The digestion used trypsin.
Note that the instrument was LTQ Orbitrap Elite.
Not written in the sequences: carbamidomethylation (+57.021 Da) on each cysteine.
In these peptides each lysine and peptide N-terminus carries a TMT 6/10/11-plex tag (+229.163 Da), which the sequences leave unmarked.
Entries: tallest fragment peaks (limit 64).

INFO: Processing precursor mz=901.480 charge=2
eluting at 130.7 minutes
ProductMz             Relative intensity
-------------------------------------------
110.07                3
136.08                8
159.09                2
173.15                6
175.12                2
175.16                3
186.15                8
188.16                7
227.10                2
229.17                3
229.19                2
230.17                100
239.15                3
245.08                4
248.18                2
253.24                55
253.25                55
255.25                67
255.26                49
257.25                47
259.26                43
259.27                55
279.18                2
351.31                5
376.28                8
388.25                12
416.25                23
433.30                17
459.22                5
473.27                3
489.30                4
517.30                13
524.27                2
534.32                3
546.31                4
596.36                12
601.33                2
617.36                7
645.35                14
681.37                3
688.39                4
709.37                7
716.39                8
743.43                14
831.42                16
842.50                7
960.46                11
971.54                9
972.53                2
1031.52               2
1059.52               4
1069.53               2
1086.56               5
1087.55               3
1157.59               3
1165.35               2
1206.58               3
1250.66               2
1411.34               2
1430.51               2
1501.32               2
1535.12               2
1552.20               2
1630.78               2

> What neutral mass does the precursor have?
Result 1800.945 Da; calc: (m/z − 1.00728) × 2.

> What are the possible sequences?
{"WTQAN(deam)EVFYGK": "confident, 99%"}

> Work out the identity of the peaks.
136.08 (imm Y), 159.09 (imm W), 230.17 (cleaved tag), 376.28 (y1), 388.25 (a1), 416.25 (b1), 433.30 (y2), 489.30 (a2), 517.30 (b2), 596.36 (y3), 617.36 (a3), 645.35 (b3), 688.39 (a4), 716.39 (b4), 743.43 (y4), 831.42 (b5), 842.50 (y5), 960.46 (b6), 971.54 (y6), 1059.52 (b7), 1069.53 (y7-NH3), 1086.56 (y7)

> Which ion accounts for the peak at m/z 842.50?
For m/z 842.50, the assignment is y5: the last 5 residues (VFYGK), charge 1+.

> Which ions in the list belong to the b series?
b1, b2, b3, b4, b5, b6 and b7.